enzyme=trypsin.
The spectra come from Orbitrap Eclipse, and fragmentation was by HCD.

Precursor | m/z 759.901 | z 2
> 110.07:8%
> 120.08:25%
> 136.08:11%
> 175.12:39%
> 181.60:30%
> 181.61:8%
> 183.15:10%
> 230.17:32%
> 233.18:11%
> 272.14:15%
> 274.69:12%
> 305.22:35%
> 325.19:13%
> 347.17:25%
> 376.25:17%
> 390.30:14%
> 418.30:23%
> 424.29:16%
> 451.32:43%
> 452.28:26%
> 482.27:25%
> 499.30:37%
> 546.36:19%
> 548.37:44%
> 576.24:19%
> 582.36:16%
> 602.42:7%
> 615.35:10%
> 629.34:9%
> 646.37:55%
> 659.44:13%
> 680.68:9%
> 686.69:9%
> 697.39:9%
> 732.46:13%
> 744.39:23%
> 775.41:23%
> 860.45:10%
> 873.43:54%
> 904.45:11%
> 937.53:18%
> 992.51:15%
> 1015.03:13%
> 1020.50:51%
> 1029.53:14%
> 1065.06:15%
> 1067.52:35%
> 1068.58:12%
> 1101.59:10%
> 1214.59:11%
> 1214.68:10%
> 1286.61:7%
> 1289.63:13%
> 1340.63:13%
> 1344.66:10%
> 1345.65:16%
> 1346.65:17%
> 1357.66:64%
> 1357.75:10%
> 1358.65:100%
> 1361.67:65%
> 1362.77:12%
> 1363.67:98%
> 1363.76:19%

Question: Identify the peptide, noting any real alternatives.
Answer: (+304.21)-FYEEFPINR [0.99]

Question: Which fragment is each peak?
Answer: imm(F) (120.08); imm(Y) (136.08); y1 (175.12); y2-NH3 (272.14); cleaved tag (305.22); internal PIN (325.19); a1 (424.29); b1 (452.28); y4-NH3 (482.27); y4 (499.30); b2 (615.35); y5-NH3 (629.34); y5 (646.37); b3 (744.39); y6 (775.41); b4 (873.43); y7 (904.45); a5 (992.51); b5 (1020.50); y8 (1067.52)

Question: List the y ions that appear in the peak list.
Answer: y1, y4, y5, y6, y7 and y8.